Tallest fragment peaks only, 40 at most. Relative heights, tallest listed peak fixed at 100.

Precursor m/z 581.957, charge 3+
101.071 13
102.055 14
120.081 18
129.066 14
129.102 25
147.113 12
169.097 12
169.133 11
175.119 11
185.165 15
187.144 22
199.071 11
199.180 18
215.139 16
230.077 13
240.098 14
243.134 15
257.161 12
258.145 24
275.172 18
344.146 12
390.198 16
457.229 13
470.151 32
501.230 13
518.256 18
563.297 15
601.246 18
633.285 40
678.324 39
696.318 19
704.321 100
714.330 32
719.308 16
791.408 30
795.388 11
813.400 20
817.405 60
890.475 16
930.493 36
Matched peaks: 147.11 = y1 +K; 275.17 = y2 +Q; 390.20 = y3 +D; 518.26 = y4 +Q; 633.29 = y5 +D; 704.32 = y6 +A; 817.41 = y7 +L; 930.49 = y8 +L; 601.25 = b5; 714.33 = b6 +L; 813.40 = b7 +V; 129.10 = y1-H2O; 257.16 = y2-H2O; 258.15 = y2-NH3; 501.23 = y4-NH3; 240.10 = b2-H2O; 470.15 = b4-H2O; 696.32 = b6-H2O; 795.39 = b7-H2O; 102.06 = a1; 344.15 = int. DDL; 457.23 = int. DDLL; 101.07 = imm Q
Assignment: EQDDLLVLLADQDQK with an M+1 precursor (fairly high)
PTMs: none
Intensity explained: 66%
Backbone bonds with an ion: 10 of 14
Protein's organism: Homo sapiens

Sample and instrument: Taxon: Homo sapiens. Sample conditions: material: saliva; clinical group: healthy; fraction: 1. The peptides come from proteins digested with trypsin. Fragmentation = HCD.